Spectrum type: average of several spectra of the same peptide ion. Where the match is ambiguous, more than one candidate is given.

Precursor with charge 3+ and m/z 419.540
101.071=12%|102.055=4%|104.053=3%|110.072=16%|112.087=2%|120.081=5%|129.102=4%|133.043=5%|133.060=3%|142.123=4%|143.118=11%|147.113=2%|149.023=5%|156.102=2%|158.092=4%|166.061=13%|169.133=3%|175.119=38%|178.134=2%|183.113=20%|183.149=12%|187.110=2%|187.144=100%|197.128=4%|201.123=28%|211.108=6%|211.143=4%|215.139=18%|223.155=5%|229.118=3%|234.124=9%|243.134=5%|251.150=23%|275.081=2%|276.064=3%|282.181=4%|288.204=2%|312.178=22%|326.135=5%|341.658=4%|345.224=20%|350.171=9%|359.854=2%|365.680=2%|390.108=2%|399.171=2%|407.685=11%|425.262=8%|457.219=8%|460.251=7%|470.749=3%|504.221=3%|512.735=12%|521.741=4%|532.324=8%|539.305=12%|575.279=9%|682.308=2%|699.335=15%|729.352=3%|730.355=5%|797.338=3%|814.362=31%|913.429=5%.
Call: TLEVDC(cam)NLHR
Probability correct: 99%
Molecular formula: C51H85N17O18S; Monoisotopic mass: 1255.5979 Da; Matched intensity: 69%; Bonds covered: 8 of 9; Protein's organism: Escherichia coli; Order not fixed by the main ion series: T1-L2
Identified fragments: 187.144 is a2, 175.119 is y1, 814.362 is y6, 201.123 is int. EV-28, 251.150 is int. LH, 312.178 is y2, 215.139 is b2, 110.072 is immonium H, 699.335 is y5, 512.735 is y8-18^2+, 539.305 is y4, 407.685 is y6^2+, 350.171 is y5^2+, 425.262 is y3, 457.219 is y7^2+, 211.108 is int. EV-18, 913.429 is y7, 243.134 is int. LE, 133.043 is immonium C(cam), 223.155 is int. LH-28, 158.092 is y1-17, 341.658 is y5-17^2+, 521.741 is y8^2+, 102.055 is immonium E, 197.128 is b2-18, 797.338 is y6-17, 276.064 is int. DC(cam), 229.118 is int. EV, 275.081 is int. C(cam)N, 399.171 is y6-17^2+, 112.087 is immonium R-17, 390.108 is int. DC(cam)N, 682.308 is y5-17

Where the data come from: The sample was sourced from Escherichia coli. Fragment ions were generated by HCD.